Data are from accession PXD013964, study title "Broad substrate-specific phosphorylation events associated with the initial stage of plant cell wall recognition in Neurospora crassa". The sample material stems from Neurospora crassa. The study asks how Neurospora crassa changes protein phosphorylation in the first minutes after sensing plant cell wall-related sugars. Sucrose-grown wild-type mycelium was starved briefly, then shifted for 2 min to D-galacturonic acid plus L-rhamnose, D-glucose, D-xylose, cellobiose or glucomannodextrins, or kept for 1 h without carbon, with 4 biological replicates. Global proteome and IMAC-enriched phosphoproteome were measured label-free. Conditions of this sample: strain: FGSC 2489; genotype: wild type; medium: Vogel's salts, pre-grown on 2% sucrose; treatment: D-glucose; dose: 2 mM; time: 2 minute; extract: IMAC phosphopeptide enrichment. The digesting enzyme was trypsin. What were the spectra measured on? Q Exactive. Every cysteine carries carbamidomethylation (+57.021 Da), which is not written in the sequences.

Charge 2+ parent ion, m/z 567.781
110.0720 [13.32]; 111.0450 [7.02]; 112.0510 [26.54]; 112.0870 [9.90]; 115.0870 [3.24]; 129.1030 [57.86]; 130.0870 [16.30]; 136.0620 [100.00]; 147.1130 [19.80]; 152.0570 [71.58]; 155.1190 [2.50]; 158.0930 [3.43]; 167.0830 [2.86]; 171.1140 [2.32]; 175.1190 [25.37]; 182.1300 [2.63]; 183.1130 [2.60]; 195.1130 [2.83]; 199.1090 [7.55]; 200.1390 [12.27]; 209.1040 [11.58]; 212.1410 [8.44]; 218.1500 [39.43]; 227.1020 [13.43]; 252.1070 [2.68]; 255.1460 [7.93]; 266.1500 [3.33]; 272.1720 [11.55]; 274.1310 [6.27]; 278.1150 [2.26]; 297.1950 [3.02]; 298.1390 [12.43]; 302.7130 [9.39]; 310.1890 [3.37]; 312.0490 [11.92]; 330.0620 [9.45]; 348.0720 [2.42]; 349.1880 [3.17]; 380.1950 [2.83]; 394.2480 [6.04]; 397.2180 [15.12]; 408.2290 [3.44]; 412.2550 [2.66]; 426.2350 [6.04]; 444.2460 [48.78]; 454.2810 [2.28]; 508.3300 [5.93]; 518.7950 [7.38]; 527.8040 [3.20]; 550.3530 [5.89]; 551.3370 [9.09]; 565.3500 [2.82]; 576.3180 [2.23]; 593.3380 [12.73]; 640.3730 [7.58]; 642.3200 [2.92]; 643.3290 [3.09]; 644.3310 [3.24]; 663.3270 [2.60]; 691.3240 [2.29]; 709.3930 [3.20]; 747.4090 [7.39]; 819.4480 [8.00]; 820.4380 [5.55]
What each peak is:
y1	147.1130
y2	218.1500
y4	444.2460
y6	640.3730
b2	200.1390
b6	691.3240
y1-H2O	129.1030
y1-NH3	130.0870
y4-H2O	426.2350
y7-H3PO4	709.3930
b2-H2O	182.1300
b2-NH3	183.1130
b3-H2O	310.1890
b4-H3PO4	397.2180
b6-H3PO4	593.3380
b8-H3PO4	819.4480
a6	663.3270
p-H3PO4++	518.7950
int PEA	298.1390
Interpretation: KAQS(+79.97)PVPEAK (confidence 99%)
Modifications: phosphorylation on S4
Monoisotopic mass: 1133.5482 Da
Matched intensity: 38%
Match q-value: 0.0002
Taxon: Neurospora crassa
Residues the ladder does not order: K1-A2, Q3-S4, P5-V6, P7-E8